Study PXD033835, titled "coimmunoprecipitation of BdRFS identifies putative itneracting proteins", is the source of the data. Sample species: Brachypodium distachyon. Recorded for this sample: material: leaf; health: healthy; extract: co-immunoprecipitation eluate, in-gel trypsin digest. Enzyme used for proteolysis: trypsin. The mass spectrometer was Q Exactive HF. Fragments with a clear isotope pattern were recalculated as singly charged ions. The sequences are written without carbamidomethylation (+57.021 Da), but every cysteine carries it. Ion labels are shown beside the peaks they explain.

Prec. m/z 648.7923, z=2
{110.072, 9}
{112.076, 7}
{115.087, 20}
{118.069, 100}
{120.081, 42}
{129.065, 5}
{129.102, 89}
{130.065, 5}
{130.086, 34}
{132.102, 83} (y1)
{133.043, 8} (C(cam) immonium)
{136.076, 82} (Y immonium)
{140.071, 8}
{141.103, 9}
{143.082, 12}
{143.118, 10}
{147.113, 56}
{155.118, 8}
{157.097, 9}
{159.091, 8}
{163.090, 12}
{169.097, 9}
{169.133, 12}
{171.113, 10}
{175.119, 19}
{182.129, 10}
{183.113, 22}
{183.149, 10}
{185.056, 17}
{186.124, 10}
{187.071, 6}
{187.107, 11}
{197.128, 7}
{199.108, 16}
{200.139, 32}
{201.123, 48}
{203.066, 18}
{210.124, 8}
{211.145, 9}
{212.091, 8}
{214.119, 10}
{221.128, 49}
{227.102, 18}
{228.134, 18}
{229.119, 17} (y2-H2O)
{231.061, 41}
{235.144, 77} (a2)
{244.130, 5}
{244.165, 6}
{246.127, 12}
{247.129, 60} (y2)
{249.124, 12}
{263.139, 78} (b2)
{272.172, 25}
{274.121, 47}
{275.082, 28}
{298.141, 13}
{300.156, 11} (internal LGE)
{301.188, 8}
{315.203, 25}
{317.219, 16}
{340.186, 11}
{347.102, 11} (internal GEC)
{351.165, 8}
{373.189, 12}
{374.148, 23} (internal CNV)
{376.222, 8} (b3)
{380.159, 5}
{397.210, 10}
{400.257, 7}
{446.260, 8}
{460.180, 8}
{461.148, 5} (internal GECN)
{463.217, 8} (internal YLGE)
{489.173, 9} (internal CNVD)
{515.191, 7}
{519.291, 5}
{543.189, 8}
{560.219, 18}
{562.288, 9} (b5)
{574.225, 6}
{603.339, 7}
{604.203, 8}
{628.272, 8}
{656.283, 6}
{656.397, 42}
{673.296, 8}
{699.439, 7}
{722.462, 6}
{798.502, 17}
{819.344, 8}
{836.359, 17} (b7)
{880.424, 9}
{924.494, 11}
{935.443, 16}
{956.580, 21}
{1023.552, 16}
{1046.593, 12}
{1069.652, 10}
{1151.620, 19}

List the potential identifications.
VYLGECNVDDI, probability 0.99